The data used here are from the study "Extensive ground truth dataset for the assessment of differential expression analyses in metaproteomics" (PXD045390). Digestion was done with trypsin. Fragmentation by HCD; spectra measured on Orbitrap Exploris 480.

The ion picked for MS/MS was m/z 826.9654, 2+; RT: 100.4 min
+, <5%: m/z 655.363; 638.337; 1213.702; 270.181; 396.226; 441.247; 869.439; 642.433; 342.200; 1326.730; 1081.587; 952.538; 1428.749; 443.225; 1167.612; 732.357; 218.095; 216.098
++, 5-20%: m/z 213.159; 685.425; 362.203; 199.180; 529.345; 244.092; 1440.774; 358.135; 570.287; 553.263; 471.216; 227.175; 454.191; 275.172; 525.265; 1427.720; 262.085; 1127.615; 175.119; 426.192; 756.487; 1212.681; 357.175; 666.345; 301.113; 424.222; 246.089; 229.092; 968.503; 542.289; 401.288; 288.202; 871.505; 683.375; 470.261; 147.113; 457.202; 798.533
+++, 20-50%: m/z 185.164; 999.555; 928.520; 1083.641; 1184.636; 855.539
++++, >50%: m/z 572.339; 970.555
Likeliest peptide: IVGGNELN(deam)GIIPISGAK 0.99
Precursor error: +1.1 ppm
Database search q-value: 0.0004
Neutral mass: 1651.916 Da
Annotated peaks:
- y(1), 147.113
- a(2), 185.164
- internal II-CO, 199.180
- b(2), 213.159
- internal SGA, 216.098
- internal II, 227.175
- internal GGN, 229.092
- internal NE, 244.092
- b(3), 270.181
- y(3), 275.172
- internal GNE, 301.113
- internal NEL, 357.175
- internal GGNE, 358.135
- y(4), 362.203
- b(5)-NH3, 424.222
- b(5), 441.247
- b(6)-NH3, 553.263
- b(6), 570.287
- y(6), 572.339
- b(7)-NH3, 666.345
- b(7), 683.375
- y(7), 685.425
- y(9), 855.539
- y(10)-H2O, 952.538
- b(10), 968.503
- y(10), 970.555
- b(11), 1081.587
- y(11), 1083.641
- y(12), 1212.681
- y(13), 1326.730
- y(15), 1440.774